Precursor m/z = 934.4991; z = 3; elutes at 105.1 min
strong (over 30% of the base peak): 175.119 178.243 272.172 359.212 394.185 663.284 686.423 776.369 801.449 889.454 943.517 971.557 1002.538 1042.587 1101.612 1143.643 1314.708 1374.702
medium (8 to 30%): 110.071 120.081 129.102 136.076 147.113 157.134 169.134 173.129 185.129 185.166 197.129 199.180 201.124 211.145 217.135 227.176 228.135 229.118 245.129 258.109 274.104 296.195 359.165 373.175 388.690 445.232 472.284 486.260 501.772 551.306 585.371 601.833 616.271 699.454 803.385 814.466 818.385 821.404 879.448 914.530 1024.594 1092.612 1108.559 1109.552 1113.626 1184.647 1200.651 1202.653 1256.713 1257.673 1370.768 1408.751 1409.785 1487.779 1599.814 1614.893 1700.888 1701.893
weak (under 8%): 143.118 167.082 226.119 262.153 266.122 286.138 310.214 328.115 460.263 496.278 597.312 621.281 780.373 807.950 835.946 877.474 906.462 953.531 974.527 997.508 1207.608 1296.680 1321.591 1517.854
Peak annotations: y1 +R = 175.119; y2 +P = 272.172; y4 +LS = 472.284; y5 +L = 585.371; y6 +T = 686.423; y7 +D = 801.449; y8 +L = 914.530; y9 +G = 971.557; y10 +A = 1042.587; y11 +A = 1113.626; y12 +S = 1200.651; y13 +G = 1257.673; y14 +G = 1314.708; y17 +GDL = 1599.814; y18 +T = 1700.888; b3 +HGA = 266.122; b4 +Q = 394.185; b7 +PGD = 663.284; b8 +I = 776.369; b8++ = 388.690; b9 +L = 889.454; b9++ = 445.232; b10 +L = 1002.538; b10++ = 501.772; b11 +V = 1101.612; b11++ = 551.306; b12 +T = 1202.653; b12++ = 601.833; b14 +GD = 1374.702; b15 +L = 1487.779; y4-NH3++ = 228.135; y9-H2O = 953.531; y10-H2O = 1024.594; y14-H2O = 1296.680; y15-H2O = 1409.785; b12-H2O = 1184.647; int(VT-CO) = 173.129; int(IL-CO) = 199.180; int(VT) = 201.124; int(QP) = 226.119; int(IL) = 227.176; int(DI) = 229.118; int(TGD) = 274.104; int(GDI) = 286.138; int(VTGD) = 373.175; int(PGDIL) = 496.278; imm H = 110.071; y18 iso1 = 1701.893
Peptide matches:
#1 HGAQPGDILLVTGDLGGSAAGLDTLLSPR (confidence 99%)
Mods: none
Chemical formula: C121H201N35O41
Monoisotopic mass: 2800.4719 Da
Precursor mass error: +1.3 ppm
Share of listed intensity explained: 61%
Backbone bonds with an ion: 22 of 28
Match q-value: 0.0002
Source protein: Thiamine-monophosphate kinase (thiL, Q2RJB8)
Residues: 154-182
Protein's organism: Moorella thermoacetica
Observed mass: 2800.475 Da

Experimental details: Sample source (organism): Moorella thermoacetica ATCC 39073. The sample: strain: ATCC 39073. Proteins were cut into peptides with trypsin. Acquired on Orbitrap Fusion Lumos with HCD.